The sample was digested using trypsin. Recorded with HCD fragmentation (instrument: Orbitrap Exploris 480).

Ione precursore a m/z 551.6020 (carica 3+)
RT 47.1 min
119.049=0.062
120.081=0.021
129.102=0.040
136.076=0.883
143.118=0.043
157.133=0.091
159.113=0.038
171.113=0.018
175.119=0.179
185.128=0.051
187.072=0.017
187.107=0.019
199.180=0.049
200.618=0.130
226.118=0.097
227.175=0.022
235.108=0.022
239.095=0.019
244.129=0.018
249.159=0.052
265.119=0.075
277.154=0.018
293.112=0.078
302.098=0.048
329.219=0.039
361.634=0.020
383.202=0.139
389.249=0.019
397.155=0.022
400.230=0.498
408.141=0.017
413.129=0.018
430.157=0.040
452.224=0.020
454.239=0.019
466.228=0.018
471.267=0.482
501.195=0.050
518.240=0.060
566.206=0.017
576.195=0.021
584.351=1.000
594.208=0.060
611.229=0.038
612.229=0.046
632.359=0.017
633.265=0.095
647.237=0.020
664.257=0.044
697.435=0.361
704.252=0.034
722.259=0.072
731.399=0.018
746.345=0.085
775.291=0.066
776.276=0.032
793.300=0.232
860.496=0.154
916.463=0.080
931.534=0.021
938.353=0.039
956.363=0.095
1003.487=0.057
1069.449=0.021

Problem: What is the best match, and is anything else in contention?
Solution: YEDGEQAYILAPQR (confident, 99%)

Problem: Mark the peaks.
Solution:
- 136.076: imm Y
- 157.133: int LA-CO
- 175.119: y1
- 185.128: int LA
- 187.072: int GE
- 199.180: int IL-CO
- 200.618: y3²⁺
- 226.118: int PQ
- 227.175: int IL
- 235.108: int AY
- 249.159: int YI-CO
- 265.119: a2
- 277.154: int YI
- 293.112: b2
- 302.098: int EDG
- 383.202: y3-NH3
- 400.230: y3
- 408.141: b3
- 430.157: int DGEQ
- 454.239: y4-NH3
- 471.267: y4
- 566.206: a5
- 576.195: b5-H2O
- 584.351: y5
- 594.208: b5
- 697.435: y6
- 704.252: b6-H2O
- 722.259: b6
- 775.291: b7-H2O
- 776.276: b7-NH3
- 793.300: b7
- 860.496: y7
- 931.534: y8
- 938.353: b8-H2O
- 956.363: b8
- 1069.449: b9

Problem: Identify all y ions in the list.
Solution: y1, y3, y4, y5, y6, y7 and y8.

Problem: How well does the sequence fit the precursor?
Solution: Calculated m/z: 551.6020; error: 0.0 ppm.

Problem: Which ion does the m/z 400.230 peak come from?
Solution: For m/z 400.230, the assignment is y3: the last 3 residues (PQR), charge 1+.